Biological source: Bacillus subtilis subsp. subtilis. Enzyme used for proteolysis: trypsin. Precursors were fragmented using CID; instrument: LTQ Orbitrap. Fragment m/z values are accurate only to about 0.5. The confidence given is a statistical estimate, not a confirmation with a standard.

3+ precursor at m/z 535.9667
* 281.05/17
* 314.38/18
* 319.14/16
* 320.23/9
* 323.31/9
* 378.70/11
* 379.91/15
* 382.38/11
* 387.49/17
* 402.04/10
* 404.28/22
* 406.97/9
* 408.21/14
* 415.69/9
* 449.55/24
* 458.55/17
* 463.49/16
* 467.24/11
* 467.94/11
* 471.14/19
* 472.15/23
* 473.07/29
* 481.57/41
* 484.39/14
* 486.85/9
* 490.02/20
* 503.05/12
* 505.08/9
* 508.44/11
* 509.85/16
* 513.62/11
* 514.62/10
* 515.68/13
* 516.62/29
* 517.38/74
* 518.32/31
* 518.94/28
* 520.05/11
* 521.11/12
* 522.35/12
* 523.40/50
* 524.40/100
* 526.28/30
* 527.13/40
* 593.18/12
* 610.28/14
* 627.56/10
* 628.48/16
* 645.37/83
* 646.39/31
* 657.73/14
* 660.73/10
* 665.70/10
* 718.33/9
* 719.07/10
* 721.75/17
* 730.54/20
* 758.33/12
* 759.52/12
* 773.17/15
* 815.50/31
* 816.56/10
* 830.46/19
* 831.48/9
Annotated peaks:
  404.28 y3 +QEK
  517.38 y4 +L
  645.37 y5 +Q
  379.91 y6++ +L
  815.50 y7 +G
  408.21 y7++
  490.02 y8++ +Y
  628.48 b5
  481.57 b8++ +YGL
  730.54 b12++
  518.32 y4 M+1
  646.39 y5 M+1
  816.56 y7 M+1
Possible identities:
#1 [Acetyl]-KKLSEYGLQLQEK (85%)
PTMs: acetylation on the N-terminus
Share of listed intensity explained: 32%
Bonds covered: 7 of 12
From protein: Small ribosomal subunit protein uS4 (rpsD, P21466)
Residues: 42-54
Species: Bacillus subtilis
Measured neutral mass: 1604.878 Da
Order not fixed by the main ion series: K1-E5, Q11-E12